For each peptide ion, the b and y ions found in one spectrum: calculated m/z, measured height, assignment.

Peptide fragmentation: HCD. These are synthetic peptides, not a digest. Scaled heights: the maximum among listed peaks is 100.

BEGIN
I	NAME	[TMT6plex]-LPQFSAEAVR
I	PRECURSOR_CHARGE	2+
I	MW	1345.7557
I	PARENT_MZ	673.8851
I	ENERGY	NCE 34
mz abundance annotation
1172.651 4 b9
1073.583 7 b8
1004.516 100 y9
1002.546 10 b7
907.463 7 y8
873.503 5 b6
802.466 5 b5
779.405 13 y7
715.434 5 b4
632.336 9 y6
568.366 11 b3
545.304 3 y5
502.762 2 y9^2
474.267 2 y4
440.307 1 b2
345.224 16 y3
343.254 48 b1
274.187 3 y2
175.119 26 y1
END

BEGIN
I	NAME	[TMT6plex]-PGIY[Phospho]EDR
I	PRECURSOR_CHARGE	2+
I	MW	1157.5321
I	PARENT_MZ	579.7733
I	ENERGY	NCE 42
mz abundance annotation
869.401 8 b5
832.324 11 y6
775.302 3 y5
740.358 13 b4
662.218 5 y4
497.328 35 b3
419.188 4 y3
384.244 23 b2
290.146 42 y2
175.119 100 y1
END

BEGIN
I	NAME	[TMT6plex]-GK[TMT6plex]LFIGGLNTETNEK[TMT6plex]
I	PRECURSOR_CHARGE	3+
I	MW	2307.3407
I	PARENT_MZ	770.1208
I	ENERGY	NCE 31
mz abundance annotation
1291.669 10 y10
1064.542 19 y7
950.499 17 y6
904.602 12 b4
902.522 10 b13^2
849.452 20 y5
845.501 11 b12^2
794.977 30 b11^2
730.456 25 b10^2
720.409 68 y4
679.932 60 b9^2
622.910 43 b8^2
619.361 32 y3
566.368 34 b7^2
537.857 19 b6^2
509.347 38 b5^2
505.318 18 y2
452.805 48 b4^2
379.270 15 b3^2
376.276 100 y1
322.728 5 b2^2
END

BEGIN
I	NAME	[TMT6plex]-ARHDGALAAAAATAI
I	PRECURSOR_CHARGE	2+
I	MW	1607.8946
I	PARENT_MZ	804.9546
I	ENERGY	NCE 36
mz abundance annotation
1305.723 3 b12
1234.685 3 b11
1163.648 5 b10
1092.611 5 b9
1021.574 3 b8
950.537 2 b7
739.407 4 b14^2
709.394 11 b4
703.889 14 b13^2
653.365 42 b12^2
617.846 94 b11^2
594.367 2 b3
582.328 100 b10^2
546.809 69 b9^2
511.291 34 b8^2
475.772 14 b7^2
457.308 3 b2
304.187 2 y3
203.139 7 y2
132.102 2 y1
END

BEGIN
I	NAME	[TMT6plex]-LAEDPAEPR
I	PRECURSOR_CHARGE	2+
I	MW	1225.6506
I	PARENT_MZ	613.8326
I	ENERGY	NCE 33
mz abundance annotation
955.493 9 b7
884.411 2 y8
826.451 2 b6
684.331 1 y6
658.361 52 b4
569.304 74 y5
543.334 5 b3
414.291 4 b2
343.254 13 b1
272.172 100 y2
175.119 8 y1
END

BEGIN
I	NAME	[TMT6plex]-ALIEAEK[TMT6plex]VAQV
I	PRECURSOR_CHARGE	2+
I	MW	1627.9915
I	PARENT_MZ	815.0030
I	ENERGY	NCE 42
mz abundance annotation
1328.799 2 y10
1215.715 2 y9
1102.631 4 y8
973.588 6 y7
902.551 4 y6
856.498 25 b6
773.508 9 y5
756.464 4 b10^2
727.455 20 b5
692.434 8 b9^2
656.916 17 b8^2
656.418 45 b4
607.381 30 b7^2
527.375 38 b3
414.291 86 b2
301.207 100 b1
END

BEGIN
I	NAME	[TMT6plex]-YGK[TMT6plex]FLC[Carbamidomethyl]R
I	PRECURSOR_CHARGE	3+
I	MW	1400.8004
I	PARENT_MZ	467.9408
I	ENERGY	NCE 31
mz abundance annotation
614.352 50 b6^2
534.336 100 b5^2
505.294 33 y6^2
477.794 67 b4^2
404.260 33 b3^2
175.119 50 y1
END